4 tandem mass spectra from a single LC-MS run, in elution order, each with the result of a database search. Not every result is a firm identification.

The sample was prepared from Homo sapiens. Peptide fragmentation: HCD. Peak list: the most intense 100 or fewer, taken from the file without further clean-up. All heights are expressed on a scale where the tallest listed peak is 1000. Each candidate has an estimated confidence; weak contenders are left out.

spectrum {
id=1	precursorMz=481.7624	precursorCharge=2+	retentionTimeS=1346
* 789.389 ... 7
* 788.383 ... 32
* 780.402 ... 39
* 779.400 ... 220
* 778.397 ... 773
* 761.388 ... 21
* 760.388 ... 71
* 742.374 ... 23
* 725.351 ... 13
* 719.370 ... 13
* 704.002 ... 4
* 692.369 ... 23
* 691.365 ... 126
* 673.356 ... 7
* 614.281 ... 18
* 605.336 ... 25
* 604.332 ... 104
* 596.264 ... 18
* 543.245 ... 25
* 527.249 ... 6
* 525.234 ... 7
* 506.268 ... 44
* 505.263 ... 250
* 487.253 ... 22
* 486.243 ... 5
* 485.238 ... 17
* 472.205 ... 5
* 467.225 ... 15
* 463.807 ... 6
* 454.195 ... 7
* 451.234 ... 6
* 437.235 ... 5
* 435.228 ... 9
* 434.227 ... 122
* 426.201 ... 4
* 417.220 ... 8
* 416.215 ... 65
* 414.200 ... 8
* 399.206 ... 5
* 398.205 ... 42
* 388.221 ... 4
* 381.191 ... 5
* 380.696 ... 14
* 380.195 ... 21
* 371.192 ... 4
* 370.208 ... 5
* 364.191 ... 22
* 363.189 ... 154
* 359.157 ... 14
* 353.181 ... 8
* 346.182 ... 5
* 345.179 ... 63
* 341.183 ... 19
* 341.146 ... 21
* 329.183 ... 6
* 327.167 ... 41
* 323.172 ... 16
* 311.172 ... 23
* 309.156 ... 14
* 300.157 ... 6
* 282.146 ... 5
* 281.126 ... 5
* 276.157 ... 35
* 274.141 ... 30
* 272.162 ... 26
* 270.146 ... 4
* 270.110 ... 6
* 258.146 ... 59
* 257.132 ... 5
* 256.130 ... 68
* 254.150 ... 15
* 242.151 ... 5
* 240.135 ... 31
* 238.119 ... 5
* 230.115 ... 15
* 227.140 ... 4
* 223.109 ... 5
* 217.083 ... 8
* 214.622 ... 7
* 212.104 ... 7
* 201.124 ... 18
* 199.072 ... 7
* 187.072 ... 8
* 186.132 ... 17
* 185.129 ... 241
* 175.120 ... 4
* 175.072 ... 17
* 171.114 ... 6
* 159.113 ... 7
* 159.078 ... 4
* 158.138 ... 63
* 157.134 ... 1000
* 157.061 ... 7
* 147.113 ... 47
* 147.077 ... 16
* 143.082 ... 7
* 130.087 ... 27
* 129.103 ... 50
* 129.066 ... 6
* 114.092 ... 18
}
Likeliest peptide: AISSVAASEK
Estimated probability: 99%
Peak identities:
- y1-H2O, 129.10
- y1-NH3, 130.09
- int. AA, 143.08
- int. SS-CO, 147.08
- y1, 147.11
- int. SS-H2O, 157.06
- a2, 157.13
- a2 13C, 158.14
- int. AS, 159.08
- int. VA, 171.11
- int. SS, 175.07
- b2, 185.13
- b2 13C, 186.13
- int. SE-H2O, 199.07
- int. IS, 201.12
- int. AAS-H2O, 212.10
- int. SE, 217.08
- int. AAS, 230.12
- int. VAA, 242.15
- b3-H2O, 254.15
- int. SSV-H2O, 256.13
- int. SSV-H2O 13C, 257.13
- y2-H2O, 258.15
- b3, 272.16
- int. SSV, 274.14
- y2, 276.16
- int. SVAA, 329.18
- b4-H2O, 341.18
- y3-H2O, 345.18
- y3-H2O 13C, 346.18
- int. AASE, 359.16
- y3, 363.19
- y3 13C, 364.19
- y8-NH3++, 381.19
- y4-H2O, 416.22
- y4-H2O 13C, 417.22
- y4, 434.23
- y4 13C, 435.23
- y9-H2O++, 437.24
- y5-H2O, 487.25
- y5, 505.26
- y5 13C, 506.27
- y6, 604.33
- y6 13C, 605.34
- y7-H2O, 673.36
- y7, 691.37
- y7 13C, 692.37
- y8-H2O, 760.39
- y8-H2O 13C, 761.39
- y8, 778.40
- y8 13C, 779.40
- y8 13C2, 780.40

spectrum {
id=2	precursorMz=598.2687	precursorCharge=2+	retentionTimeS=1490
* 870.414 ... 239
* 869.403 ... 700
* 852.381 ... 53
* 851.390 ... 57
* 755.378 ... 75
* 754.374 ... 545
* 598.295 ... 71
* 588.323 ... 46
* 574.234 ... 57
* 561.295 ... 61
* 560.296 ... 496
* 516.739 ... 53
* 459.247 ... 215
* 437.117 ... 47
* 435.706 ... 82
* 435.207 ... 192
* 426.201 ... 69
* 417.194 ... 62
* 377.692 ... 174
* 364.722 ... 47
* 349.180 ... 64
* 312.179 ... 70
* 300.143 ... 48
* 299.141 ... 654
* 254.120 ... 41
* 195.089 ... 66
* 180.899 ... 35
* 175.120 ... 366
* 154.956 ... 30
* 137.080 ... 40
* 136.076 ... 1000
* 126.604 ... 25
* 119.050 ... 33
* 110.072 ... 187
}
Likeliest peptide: YYN(+0.98)GHTFHR
Estimated probability: 99%
Peak identities:
- immonium H, 110.07
- immonium Y, 136.08
- immonium Y 13C, 137.08
- y1, 175.12
- int. GH, 195.09
- a2, 299.14
- a2 13C, 300.14
- y2, 312.18
- y5++, 349.18
- y6++, 377.69
- y7-H2O++, 426.20
- y7++, 435.21
- y7++ 13C, 435.71
- y3, 459.25
- y8++, 516.74
- y4, 560.30
- y4 13C, 561.30
- y6, 754.37
- y6 13C, 755.38
- y7-H2O, 851.39
- y7-NH3, 852.38
- y7, 869.40
- y7 13C, 870.41

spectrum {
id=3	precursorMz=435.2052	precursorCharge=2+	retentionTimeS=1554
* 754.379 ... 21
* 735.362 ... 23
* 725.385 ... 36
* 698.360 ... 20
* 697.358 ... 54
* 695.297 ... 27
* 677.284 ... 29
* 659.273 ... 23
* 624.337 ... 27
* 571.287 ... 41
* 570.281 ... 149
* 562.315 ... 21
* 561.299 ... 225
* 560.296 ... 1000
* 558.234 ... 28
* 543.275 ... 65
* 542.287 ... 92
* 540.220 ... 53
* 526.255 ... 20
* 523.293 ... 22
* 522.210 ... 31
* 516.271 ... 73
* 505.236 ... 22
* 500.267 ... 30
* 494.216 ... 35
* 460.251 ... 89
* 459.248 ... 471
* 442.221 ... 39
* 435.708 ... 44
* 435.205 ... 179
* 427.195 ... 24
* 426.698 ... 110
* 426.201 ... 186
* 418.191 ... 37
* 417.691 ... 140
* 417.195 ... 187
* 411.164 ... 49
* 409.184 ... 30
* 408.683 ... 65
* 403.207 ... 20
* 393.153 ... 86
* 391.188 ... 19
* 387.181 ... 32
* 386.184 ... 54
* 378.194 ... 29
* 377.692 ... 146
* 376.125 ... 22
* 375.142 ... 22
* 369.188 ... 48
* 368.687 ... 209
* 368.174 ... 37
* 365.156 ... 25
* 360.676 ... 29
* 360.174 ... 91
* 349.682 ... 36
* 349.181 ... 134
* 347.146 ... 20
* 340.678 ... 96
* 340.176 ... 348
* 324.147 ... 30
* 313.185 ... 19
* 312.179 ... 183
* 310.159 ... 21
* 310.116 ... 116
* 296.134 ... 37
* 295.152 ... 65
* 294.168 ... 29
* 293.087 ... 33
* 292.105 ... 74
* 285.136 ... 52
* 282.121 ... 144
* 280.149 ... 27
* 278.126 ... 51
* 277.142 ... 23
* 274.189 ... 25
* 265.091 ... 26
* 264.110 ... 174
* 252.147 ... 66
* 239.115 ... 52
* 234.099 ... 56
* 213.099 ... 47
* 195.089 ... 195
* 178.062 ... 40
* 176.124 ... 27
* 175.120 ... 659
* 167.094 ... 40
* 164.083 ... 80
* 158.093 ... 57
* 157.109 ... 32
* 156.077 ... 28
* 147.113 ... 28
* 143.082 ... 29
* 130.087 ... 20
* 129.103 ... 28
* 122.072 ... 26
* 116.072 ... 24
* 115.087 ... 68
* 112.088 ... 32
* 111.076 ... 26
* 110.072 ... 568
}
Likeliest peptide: N(+0.98)GHTFHR
Estimated probability: 99%
Peak identities:
- immonium H, 110.07
- immonium H 13C, 111.08
- immonium R-NH3, 112.09
- y1-H2O, 157.11
- y1-NH3, 158.09
- int. GH-CO, 167.09
- y1, 175.12
- y1 13C, 176.12
- int. GH, 195.09
- int. HT, 239.12
- int. GHT-H2O, 278.13
- a3, 282.12
- int. FH, 285.14
- b3-H2O, 292.11
- b3-NH3, 293.09
- y2-H2O, 294.17
- y2-NH3, 295.15
- int. GHT, 296.13
- b3, 310.12
- y2, 312.18
- y2 13C, 313.19
- y5-H2O++, 340.18
- y5-H2O++ 13C, 340.68
- y5++, 349.18
- y5++ 13C, 349.68
- int. HTF-H2O, 368.17
- y6-H2O++, 368.69
- y6-H2O++ 13C, 369.19
- y6++, 377.69
- y6++ 13C, 378.19
- int. HTF, 386.18
- b4-H2O, 393.15
- b4, 411.16
- parent-H2O++, 426.20
- parent-NH3++, 426.70
- parent-NH3++ 13C, 427.20
- parent++, 435.21
- parent++ 13C, 435.71
- y3-NH3, 442.22
- y3, 459.25
- y3 13C, 460.25
- b5-H2O, 540.22
- y4-H2O, 542.29
- y4-NH3, 543.28
- b5, 558.23
- y4, 560.30
- y4 13C, 561.30
- b6-H2O, 677.28
- b6, 695.30
- y5, 697.36
- y5 13C, 698.36
- y6, 754.38

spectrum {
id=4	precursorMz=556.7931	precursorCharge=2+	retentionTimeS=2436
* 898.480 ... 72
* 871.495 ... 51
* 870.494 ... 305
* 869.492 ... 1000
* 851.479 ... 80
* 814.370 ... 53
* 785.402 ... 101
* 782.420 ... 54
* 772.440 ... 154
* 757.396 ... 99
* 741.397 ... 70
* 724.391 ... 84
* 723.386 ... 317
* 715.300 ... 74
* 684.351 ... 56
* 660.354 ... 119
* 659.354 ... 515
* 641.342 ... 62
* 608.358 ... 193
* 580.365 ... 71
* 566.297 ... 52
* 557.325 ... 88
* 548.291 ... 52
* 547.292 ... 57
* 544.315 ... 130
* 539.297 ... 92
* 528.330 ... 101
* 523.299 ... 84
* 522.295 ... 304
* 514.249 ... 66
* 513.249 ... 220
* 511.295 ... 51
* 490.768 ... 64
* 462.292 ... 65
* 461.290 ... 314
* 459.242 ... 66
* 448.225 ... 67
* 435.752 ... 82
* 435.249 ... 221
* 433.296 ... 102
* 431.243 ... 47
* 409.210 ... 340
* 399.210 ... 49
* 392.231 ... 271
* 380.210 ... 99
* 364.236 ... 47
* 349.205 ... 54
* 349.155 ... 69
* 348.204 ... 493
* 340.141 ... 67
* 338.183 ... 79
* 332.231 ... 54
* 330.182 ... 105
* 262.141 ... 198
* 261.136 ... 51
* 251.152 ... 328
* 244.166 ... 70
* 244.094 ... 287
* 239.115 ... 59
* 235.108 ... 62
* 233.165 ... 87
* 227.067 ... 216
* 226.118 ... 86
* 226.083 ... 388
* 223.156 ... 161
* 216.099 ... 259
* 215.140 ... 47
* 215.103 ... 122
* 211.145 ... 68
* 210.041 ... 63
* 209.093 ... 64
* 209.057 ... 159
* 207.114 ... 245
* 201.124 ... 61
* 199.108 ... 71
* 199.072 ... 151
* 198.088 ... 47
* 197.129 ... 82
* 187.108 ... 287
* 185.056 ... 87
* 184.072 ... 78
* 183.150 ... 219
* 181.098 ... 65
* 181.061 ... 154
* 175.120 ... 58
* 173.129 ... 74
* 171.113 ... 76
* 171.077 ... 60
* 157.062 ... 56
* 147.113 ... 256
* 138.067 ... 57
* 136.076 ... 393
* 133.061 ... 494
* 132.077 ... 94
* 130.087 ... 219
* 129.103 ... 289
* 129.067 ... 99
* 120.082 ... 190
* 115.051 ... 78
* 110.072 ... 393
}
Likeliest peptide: N(+0.98)QPLHIFDK
Estimated probability: 70%
Also possible: NQ(+0.98)PLHIFDK (prob. 25%)
The site of the modification is ambiguous.
Peak identities (first sequence):
- immonium H, 110.07
- immonium F, 120.08
- y1-H2O, 129.10
- y1-NH3, 130.09
- y1, 147.11
- a2, 216.10
- b2-H2O, 226.08
- b2-NH3, 227.07
- b2, 244.09
- y2, 262.14
- y5++, 330.18
- int. PLH, 348.20
- int. PLH 13C, 349.21
- int. LHI, 364.24
- y3, 409.21
- y7++, 435.25
- y7++ 13C, 435.75
- int. PLHI, 461.29
- int. PLHI 13C, 462.29
- y8-NH3++, 490.77
- int. HIFD, 513.25
- int. HIFD 13C, 514.25
- y4, 522.30
- y4 13C, 523.30
- int. PLHIF, 608.36
- y5-H2O, 641.34
- y5, 659.35
- y5 13C, 660.35
- int. PLHIFD, 723.39
- int. PLHIFD 13C, 724.39
- y6, 772.44
- y7-H2O, 851.48
- y7, 869.49
- y7 13C, 870.49
- y7 13C2, 871.50